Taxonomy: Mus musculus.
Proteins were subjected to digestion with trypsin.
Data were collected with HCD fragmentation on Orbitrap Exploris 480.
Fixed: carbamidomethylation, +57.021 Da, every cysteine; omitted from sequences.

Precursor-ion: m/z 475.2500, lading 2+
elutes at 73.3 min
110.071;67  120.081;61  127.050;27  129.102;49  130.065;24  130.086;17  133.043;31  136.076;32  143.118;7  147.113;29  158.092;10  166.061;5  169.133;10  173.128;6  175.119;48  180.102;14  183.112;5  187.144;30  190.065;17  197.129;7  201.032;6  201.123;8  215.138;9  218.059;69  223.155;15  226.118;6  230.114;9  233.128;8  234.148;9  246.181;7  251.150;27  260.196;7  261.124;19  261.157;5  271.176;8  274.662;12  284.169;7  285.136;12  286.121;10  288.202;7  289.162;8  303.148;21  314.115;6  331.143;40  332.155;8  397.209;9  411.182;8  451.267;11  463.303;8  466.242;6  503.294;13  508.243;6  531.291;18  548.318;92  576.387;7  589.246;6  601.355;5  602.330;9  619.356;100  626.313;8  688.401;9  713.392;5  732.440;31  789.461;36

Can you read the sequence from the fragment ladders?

The precursor is at m/z 475.2500, its charge is 2+, and its neutral mass is 948.485 Da.

Take water plus a proton (19.018) as the start and read the y series from the C-terminus:
y1 175.119: +156.101 = R
y2 288.202: +113.083 = L/I
y3 451.267: +163.065 = Y
y4 548.318: +97.051 = P
y5 619.356: +71.038 = A
y6 732.440: +113.084 = L/I
y7 789.461: +57.021 = G
From the last y ion up to MH+: 160.03 = C(+57.02)

b ladder (N-terminus first), start = proton (1.007):
b2 218.059: +217.052 = possibly C(+57.02) + G (order not shown)
b3 331.143: +113.084 = L/I

Matched peptide: CGIAPYIR. Calculated mass: 948.485 Da. The steps do not tell L from I, so the letters chosen there are not shown by the ladders.

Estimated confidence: 99%
Fragment annotation: a1 at 133.043 | immonium Y at 136.076 | y1-NH3 at 158.092 | y1 at 175.119 | a2 at 190.065 | b2 at 218.059 | int PY-CO at 233.128 | int PY at 261.124 | y2-NH3 at 271.176 | y4++ at 274.662 | y2 at 288.202 | a3 at 303.148 | b3 at 331.143 | y3 at 451.267 | parent-H2O++ at 466.242 | y4-NH3 at 531.291 | y4 at 548.318 | y5-NH3 at 602.330 | y5 at 619.356 | y6 at 732.440 | y7 at 789.461